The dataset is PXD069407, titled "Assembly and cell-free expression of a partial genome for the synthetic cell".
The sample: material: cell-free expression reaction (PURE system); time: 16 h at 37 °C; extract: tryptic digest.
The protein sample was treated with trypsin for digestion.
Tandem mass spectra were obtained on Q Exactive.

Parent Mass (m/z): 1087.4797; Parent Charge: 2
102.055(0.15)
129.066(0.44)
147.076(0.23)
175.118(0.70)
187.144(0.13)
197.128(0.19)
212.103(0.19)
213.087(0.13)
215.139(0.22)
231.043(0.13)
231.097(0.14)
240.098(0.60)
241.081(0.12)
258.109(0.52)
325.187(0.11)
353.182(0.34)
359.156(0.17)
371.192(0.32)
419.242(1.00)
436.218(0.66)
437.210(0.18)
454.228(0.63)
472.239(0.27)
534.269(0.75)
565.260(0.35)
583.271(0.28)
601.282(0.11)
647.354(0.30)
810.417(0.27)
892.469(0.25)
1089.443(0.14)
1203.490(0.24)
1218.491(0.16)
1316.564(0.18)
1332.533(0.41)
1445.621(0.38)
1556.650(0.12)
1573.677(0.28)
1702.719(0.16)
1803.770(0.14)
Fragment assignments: y3 419.242, y4 534.269, y1 175.118, b4-H2O 454.228, b2-H2O 240.098, b2 258.109, y8 1332.533, y9 1445.621, b3-H2O 353.182, b3 371.192, y5 647.354, y10 1573.677, b5-H2O 583.271, y6 810.417, b4 472.239, internal-LT 215.139, internal-LT-H2O 197.128, internal-TEQ 359.156, y7 1218.491, y11 1702.719, a1 102.055, y12 1803.770, internal-TE 231.097, internal-LT-CO 187.144, internal-TE-H2O 213.087, y10-NH3 1556.650, b2-NH3 241.081, b5 601.282
First choice: EQLTEQLNC[+305.0682]YLDLMR (strong)
PTMs: glutathionylation on C9 | Protein: Glycerol-3-phosphate acyltransferase (plsB, P58130) | Residues: 543-557 | Observed mass: 2172.945 Da